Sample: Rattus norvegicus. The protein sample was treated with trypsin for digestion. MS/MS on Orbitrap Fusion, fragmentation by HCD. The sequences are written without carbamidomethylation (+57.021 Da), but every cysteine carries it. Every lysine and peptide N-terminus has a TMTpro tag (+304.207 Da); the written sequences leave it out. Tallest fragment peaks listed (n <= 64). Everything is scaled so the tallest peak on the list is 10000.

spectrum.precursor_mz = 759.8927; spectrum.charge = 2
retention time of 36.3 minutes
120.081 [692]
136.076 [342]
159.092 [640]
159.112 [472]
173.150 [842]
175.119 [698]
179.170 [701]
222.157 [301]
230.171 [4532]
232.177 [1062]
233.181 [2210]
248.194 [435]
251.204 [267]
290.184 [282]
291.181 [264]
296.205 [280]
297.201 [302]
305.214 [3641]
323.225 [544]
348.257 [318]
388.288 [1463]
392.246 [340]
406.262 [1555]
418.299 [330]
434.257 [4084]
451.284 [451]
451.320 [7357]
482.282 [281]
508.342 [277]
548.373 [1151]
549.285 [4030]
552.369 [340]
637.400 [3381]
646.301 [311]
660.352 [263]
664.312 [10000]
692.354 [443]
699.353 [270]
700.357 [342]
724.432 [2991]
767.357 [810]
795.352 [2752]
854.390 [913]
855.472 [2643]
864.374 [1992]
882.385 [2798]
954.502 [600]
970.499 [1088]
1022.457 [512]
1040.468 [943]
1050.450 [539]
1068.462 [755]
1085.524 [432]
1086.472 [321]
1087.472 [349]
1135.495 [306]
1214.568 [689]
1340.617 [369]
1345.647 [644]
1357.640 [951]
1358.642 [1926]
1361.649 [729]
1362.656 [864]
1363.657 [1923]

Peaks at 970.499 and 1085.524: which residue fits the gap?
They sit 115.025 apart, and that matches aspartate (D) (residue mass 115.027).

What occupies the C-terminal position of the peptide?
K = lysine.

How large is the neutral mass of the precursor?
Using (m/z − 1.00728) × 2, the mass is 1517.771 Da.

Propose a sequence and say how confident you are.
EDDMSWK
Reliability: very strong

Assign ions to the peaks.
159.092 is imm W | 305.214 is tag ion | 406.262 is a(1) | 434.257 is b(1) | 451.320 is y(1) | 549.285 is b(2) | 637.400 is y(2) | 646.301 is b(3)-H2O | 664.312 is b(3) | 724.432 is y(3) | 767.357 is a(4) | 795.352 is b(4) | 854.390 is a(5) | 855.472 is y(4) | 864.374 is b(5)-H2O | 882.385 is b(5) | 970.499 is y(5) | 1040.468 is a(6) | 1050.450 is b(6)-H2O | 1068.462 is b(6) | 1085.524 is y(6)

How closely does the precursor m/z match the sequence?
The computed m/z is 759.8913; the error is therefore +1.8 ppm.

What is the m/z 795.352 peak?
That's b(4) at m/z 795.352, in other words the first 4 residues (EDDM), charge 1+.

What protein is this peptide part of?
BRISC and BRCA1-A complex member 1 (Babam1, Q5XIJ6), residues 261 to 267 (shared; other genes: 1).

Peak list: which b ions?
b1, b2, b3, b4, b5 and b6.